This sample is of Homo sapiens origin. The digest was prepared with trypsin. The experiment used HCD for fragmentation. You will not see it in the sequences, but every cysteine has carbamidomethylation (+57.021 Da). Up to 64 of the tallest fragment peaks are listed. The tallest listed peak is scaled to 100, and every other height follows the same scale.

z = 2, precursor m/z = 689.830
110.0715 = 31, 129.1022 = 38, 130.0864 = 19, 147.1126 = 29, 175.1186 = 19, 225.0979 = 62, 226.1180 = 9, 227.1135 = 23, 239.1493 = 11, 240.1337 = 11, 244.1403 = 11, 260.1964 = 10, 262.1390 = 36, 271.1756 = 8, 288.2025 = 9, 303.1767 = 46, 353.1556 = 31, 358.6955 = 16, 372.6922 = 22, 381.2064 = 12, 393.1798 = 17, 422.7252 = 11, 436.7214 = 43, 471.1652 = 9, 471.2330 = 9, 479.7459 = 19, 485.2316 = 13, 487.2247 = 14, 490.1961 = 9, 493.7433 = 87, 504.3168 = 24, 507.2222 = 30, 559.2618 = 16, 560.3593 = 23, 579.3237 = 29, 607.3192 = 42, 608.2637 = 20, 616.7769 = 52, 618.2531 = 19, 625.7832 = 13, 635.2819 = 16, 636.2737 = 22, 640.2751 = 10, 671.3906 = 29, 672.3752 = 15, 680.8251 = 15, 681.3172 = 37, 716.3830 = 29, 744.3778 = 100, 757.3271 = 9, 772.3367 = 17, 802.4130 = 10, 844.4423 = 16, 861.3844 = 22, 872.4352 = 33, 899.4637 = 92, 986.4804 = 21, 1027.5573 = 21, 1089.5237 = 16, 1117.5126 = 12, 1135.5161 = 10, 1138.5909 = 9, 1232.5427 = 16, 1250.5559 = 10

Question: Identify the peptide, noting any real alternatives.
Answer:
1. SRYSLHQNMDK (firm, 99%)

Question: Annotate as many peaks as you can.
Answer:
147.1126 → y1 +K
262.1390 → y2 +D
393.1798 → y3 +M
507.2222 → y4 +N
635.2819 → y5 +Q
772.3367 → y6 +H
1135.5161 → y9 +YSL
244.1403 → b2 +SR
607.3192 → b5 +YSL
744.3778 → b6 +H
372.6922 → b6++
872.4352 → b7 +Q
436.7214 → b7++
986.4804 → b8 +N
493.7433 → b8++
1117.5126 → b9 +M
559.2618 → b9++
1232.5427 → b10 +D
616.7769 → b10++
129.1022 → y1-H2O
130.0864 → y1-NH3
490.1961 → y4-NH3
618.2531 → y5-NH3
227.1135 → b2-NH3
485.2316 → b8-NH3++
608.2637 → b10-NH3++
579.3237 → a5
716.3830 → a6
844.4423 → a7
1089.5237 → a9
680.8251 → prec-H2O++
681.3172 → prec-NH3++
110.0715 → immonium H
Further peaks fit a co-eluting peptide: SHQKPPQGMEIK, charge 2, m/z 690.36; its peaks: b2 225.0979, y2 260.1964, b3 353.1556, y7 802.4130, y8 899.4637, y9 1027.5573